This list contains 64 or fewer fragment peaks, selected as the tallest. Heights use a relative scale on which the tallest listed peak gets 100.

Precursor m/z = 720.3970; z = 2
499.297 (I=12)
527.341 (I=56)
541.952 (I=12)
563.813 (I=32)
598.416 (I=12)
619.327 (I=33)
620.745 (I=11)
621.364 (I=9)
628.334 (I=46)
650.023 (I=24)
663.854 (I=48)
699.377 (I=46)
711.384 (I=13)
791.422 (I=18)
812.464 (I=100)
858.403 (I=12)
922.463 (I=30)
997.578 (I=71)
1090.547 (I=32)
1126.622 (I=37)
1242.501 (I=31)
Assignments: 499.297 y(9)(2+), 563.813 y(10)(2+), 619.327 y(11)-18(2+), 628.334 b(6), 663.854 y(12)(2+), 699.377 y(6), 711.384 prec-18(2+), 812.464 y(7), 997.578 y(9), 1126.622 y(10)
Match: LAEEGKLD(cam)PVVGR
Probability: 35%
Neutral mass: 1438.779 Da

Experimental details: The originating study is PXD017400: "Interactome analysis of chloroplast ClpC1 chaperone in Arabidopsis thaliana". Sampled organism(s): Arabidopsis thaliana. Experimental condition: material: rosette leaf, StrepTactin affinity eluate. The enzyme used for digestion was trypsin. The mass spectrometer was Q Exactive.